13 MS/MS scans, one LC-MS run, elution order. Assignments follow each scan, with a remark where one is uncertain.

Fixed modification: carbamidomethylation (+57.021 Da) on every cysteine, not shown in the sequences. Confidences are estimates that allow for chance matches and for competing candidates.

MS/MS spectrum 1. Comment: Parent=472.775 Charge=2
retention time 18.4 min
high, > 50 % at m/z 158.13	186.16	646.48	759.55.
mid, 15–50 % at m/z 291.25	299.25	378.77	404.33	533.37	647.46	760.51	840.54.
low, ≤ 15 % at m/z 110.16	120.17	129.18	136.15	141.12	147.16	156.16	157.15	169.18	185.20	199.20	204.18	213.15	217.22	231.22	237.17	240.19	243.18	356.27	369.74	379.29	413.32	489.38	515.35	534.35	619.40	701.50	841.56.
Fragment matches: 129.18: y1-H2O+, 147.16: y1+, 158.13: a2+, 169.18: b2-NH3+, 186.16: b2+, 204.18: y2+, 291.25: y3+, 299.25: b3+, 404.33: y4+, 515.35: y5-H2O+, 533.37: y5+, 534.35: y5+ 13C, 646.48: y6+, 647.46: y6+ 13C, 759.55: y7+, 760.51: y7+ 13C
Shortlist: {"NAIIELSGK": "secure"}
Matched intensity: 67%; Protein: Polysaccharide biosynthesis protein CapD (Nmar_0146, A9A1S5); Species: Nitrosopumilus maritimus; Neutral mass: 943.535 Da

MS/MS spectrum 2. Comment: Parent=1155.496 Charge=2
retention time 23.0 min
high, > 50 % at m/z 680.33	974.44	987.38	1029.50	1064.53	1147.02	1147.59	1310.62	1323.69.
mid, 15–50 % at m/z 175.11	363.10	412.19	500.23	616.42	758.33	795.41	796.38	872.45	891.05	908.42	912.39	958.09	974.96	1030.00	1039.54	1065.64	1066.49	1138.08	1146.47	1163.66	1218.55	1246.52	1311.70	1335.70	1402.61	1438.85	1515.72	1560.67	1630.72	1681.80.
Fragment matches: 175.11: y1+, 363.10: b3+ or y3+, 500.23: b4+, 680.33: y6+, 758.33: b6+, 795.41: y7+, 872.45: b7+, 908.42: y8+, 974.44: y17++ or b17++, 987.38: b8+, 1064.53: y10+, 1065.64: y10+ 13C, 1146.47: prec-H2O++, 1163.66: y11+, 1218.55: a10+, 1246.52: b10+, 1323.69: y12+, 1402.61: b12+, 1438.85: y13+, 1515.72: b13+, 1630.72: b14+, 1681.80: y15+
Shortlist: {"FSQHEENDCVGVIDMADSTR": "secure"}
Matched intensity: 61%; Protein: histidine kinase (Nmar_1766, A9A3W2); Species: Nitrosopumilus maritimus; Neutral mass: 2308.977 Da

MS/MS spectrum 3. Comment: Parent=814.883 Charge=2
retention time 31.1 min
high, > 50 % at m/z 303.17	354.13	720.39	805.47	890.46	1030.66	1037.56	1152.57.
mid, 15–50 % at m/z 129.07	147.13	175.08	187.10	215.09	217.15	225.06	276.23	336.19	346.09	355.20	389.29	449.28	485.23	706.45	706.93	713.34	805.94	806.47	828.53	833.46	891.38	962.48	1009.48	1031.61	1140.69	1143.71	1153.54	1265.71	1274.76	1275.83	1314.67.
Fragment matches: 175.08: y1+, 217.15: b2-H2O+, 303.17: y2+, 336.19: a3+, 346.09: b3-H2O+, 449.28: a4+, 720.39: y6+, 805.94: prec-H2O++, 833.46: y7+, 890.46: y8+, 891.38: y8+ 13C, 1037.56: y9+, 1152.57: y10+, 1153.54: y10+ 13C, 1265.71: y11+
Shortlist: {"FSEIDFGLSSQDQR": "secure"}
Matched intensity: 46%; Protein: Blue (type 1) copper domain-containing protein (Nmar_0004, A9A4Z5); Species: Nitrosopumilus maritimus; Neutral mass: 1627.751 Da

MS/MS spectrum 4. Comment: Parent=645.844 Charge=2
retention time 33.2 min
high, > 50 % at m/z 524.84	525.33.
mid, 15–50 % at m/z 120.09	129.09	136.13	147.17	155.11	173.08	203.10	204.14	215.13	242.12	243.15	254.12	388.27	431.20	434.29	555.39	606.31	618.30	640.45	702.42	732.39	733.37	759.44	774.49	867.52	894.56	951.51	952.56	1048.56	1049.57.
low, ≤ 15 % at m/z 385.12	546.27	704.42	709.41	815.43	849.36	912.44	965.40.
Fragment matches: 120.09: immonium F, 129.09: y1-H2O+, 147.17: y1+, 204.14: y2+, 215.13: a2+, 243.15: b2+, 388.27: y4+, 524.84: y10++, 618.30: y6+, 894.56: y8+, 951.51: y9+, 952.56: y9+ 13C, 1048.56: y10+, 1049.57: y10+ 13C
Shortlist: {"LEPGFEMVAIGK": "secure"}
Matched intensity: 45%; Protein: Cob(I)alamin adenosyltransferase (Nmar_0078, A9A117); Species: Nitrosopumilus maritimus; Neutral mass: 1289.673 Da

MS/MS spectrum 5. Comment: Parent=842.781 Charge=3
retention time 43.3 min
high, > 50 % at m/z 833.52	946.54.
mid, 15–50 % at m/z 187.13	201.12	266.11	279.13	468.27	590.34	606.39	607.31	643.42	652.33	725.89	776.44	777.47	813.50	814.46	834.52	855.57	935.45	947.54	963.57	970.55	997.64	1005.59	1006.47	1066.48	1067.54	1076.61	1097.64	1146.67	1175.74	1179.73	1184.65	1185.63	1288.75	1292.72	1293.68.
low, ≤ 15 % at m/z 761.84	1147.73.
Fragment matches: 776.44: y7+, 833.52: y8+, 834.52: y8+ 13C, 946.54: y9+, 947.54: y9+ 13C, 1097.64: b9+, 1146.67: y11+, 1184.65: b10+, 1185.63: b10+ 13C
Shortlist: {"LLHESLQEFSPVSIIGGQSDTLR": "probable"}
Matched intensity: 34%; Protein: SNF2-related protein (Nmar_0726, A9A4D3); Species: Nitrosopumilus maritimus; Neutral mass: 2525.321 Da

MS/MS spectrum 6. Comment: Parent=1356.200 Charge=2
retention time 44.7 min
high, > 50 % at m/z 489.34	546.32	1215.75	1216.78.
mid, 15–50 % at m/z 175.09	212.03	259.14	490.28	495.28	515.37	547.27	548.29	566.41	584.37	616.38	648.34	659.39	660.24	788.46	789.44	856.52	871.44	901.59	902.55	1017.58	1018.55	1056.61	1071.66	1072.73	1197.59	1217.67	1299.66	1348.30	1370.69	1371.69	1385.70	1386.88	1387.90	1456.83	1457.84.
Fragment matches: 489.34: y5+, 490.28: y5+ 13C, 495.28: b6-H2O+, 546.32: y6+, 547.27: y6+ 13C, 566.41: b7-H2O+, 584.37: b7+, 659.39: y7+, 788.46: y8+, 901.59: y9+, 1071.66: y11+, 1072.73: y11+ 13C, 1197.59: y13-H2O+, 1215.75: y13+, 1385.70: y15+, 1386.88: y15+ 13C, 1456.83: y16+
Shortlist: {"ALGTGLAYDETYAGIGSGIIELGPSTGK": "probable"}
Matched intensity: 53%; Protein: Peptidase (Nmar_1648, A9A1M9); Species: Nitrosopumilus maritimus; Neutral mass: 2710.385 Da

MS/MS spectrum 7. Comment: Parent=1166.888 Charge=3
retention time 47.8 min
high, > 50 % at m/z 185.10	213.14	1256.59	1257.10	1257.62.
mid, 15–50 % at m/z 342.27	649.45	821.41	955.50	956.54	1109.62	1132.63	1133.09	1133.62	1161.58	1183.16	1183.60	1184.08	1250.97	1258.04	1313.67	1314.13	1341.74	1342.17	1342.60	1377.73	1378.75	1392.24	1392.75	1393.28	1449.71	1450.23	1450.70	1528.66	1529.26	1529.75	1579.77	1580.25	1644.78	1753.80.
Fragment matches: 185.10: a2+, 213.14: b2+, 342.27: b3+, 649.45: y7+, 821.41: y9+, 1132.63: y23++, 1183.16: y24++, 1256.59: y25++, 1341.74: y27++, 1392.24: y28++, 1449.71: y29++, 1528.66: y31++
Shortlist: {"LVETGTDTGIFTGEVILTGFTSHDADGDGTTGDAK": "probable"}
Matched intensity: 34%; Protein: Uncharacterized protein (Nmar_1201, A9A5U2); Species: Nitrosopumilus maritimus; Neutral mass: 3497.642 Da

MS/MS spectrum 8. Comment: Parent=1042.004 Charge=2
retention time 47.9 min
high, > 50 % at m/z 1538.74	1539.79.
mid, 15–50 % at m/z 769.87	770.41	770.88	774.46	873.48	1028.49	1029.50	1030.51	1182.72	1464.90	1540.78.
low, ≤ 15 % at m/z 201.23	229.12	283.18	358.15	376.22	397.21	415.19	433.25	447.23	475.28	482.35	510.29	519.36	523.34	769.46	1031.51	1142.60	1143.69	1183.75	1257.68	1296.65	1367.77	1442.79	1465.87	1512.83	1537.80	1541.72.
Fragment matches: 201.23: a2+, 358.15: b3-H2O+, 415.19: b4-H2O+, 433.25: b4+, 769.46: y14++, 1028.49: y8+, 1537.80: y14+
Shortlist: {"EVFGLPGGANLPMYDEFAR": "probable"}
Matched intensity: 11%; Protein: Acetolactate synthase (Nmar_1072, A9A4J0); Species: Nitrosopumilus maritimus; Neutral mass: 2081.993 Da

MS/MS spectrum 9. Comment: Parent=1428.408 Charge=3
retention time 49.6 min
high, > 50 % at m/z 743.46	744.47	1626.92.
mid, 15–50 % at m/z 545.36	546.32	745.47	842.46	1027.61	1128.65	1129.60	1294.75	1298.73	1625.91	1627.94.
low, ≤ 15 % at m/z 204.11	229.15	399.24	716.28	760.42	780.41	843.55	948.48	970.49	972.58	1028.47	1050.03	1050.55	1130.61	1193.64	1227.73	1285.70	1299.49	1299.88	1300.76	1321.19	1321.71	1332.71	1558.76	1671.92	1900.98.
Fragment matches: 204.11: y2+, 545.36: y5+, 546.32: y5+ 13C, 743.46: y7+, 744.47: y7+ 13C, 760.42: b7+, 842.46: y8+, 843.55: y8+ 13C, 948.48: b9+, 970.49: y9+, 1027.61: y10+, 1028.47: y10+ 13C, 1050.03: y21++ or b22-NH3++, 1128.65: y11+, 1129.60: y11+ 13C, 1227.73: y12+, 1298.73: y13+, 1558.76: b16+, 1625.91: y16+, 1671.92: b17+
Shortlist: {"KPGVCFATSGPGATNILTGIATAQADSAPMVAVTGQVPTPMIGK": "probable"}
Matched intensity: 62%; Neutral mass: 4282.202 Da

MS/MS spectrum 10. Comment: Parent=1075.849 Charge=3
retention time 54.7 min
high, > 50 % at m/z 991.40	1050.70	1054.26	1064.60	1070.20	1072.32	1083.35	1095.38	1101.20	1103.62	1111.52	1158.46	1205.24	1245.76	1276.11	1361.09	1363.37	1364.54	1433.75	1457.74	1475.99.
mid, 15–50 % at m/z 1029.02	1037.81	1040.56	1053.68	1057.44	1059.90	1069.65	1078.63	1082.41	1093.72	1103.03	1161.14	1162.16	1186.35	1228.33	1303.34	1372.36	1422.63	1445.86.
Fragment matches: no assignments
Shortlist: {"TNYENSDADALLLLCEVDNPTQFGIADVK": "uncertain"}
Neutral mass: 3224.525 Da

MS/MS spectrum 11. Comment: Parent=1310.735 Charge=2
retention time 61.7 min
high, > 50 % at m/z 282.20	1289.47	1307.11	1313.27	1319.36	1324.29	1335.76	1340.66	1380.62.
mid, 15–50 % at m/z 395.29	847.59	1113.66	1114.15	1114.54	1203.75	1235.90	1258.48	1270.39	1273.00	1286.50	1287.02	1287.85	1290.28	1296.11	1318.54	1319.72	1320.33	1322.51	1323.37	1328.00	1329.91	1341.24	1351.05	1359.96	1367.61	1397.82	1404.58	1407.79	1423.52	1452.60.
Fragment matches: 282.20: b3+, 395.29: b4+, 847.59: y8+, 1113.66: y22++
Shortlist: {"APIIPISAQSGLNVDALIGSIESNIK": "uncertain"}
Neutral mass: 2619.455 Da

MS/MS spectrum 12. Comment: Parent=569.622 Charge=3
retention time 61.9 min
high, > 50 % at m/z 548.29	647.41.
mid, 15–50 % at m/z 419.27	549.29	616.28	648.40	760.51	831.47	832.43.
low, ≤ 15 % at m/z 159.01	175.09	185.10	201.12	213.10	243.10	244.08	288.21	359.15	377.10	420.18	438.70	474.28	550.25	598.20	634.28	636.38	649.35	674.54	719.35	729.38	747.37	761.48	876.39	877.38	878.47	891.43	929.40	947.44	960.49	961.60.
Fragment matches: 175.09: y1+, 288.21: y2+, 359.15: b3-H2O+, 377.10: b3+, 419.27: y3+, 438.70: b8++, 474.28: b9++, 548.29: y4+, 549.29: y4+ 13C, 616.28: b6-H2O+, 634.28: b6+, 647.41: y5+, 648.40: y5+ 13C, 729.38: b7-H2O+, 747.37: b7+, 760.51: y6+, 761.48: y6+ 13C, 831.47: y7+, 832.43: y7+ 13C, 876.39: b8+, 877.38: b8+ 13C, 929.40: b9-H2O+, 947.44: b9+, 960.49: y8+, 961.60: y8+ 13C
Shortlist: {"CDTIGSLEAIVEMLR": "secure"}
Matched intensity: 82%; Protein: Probable translation initiation factor IF-2 (infB, A9A2Z7); Species: Nitrosopumilus maritimus; Neutral mass: 1705.844 Da

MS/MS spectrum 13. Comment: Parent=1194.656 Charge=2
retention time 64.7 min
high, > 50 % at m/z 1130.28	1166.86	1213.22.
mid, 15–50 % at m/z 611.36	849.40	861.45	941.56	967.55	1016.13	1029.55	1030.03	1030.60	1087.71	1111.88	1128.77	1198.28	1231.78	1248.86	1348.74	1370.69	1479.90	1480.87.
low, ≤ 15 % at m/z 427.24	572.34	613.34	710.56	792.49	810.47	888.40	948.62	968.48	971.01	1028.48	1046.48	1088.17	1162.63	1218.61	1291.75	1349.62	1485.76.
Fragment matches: 572.34: y5+, 792.49: b8-H2O+, 810.47: b8+, 1087.71: y23++, 1291.75: y14+, 1348.74: y15+, 1349.62: y15+ 13C, 1479.90: y16+, 1480.87: y16+ 13C
Shortlist: {"ITPGQTVLVMGGGSGVGSFAIQIAK": "probable"}
Matched intensity: 16%; Protein: Alcohol dehydrogenase zinc-binding domain protein (Nmar_1622, A9A640); Species: Nitrosopumilus maritimus; Neutral mass: 2387.297 Da

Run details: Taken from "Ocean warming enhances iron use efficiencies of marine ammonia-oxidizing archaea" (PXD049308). Species: Nitrosopumilus maritimus SCM1. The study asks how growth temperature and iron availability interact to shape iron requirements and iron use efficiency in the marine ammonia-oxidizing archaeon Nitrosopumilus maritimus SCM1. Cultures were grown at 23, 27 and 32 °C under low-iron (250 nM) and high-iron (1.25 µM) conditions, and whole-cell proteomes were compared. For digestion, trypsin was used. The experiment used Orbitrap Fusion as its mass spectrometer. The fragment scans are low resolution (about ±0.5 m/z).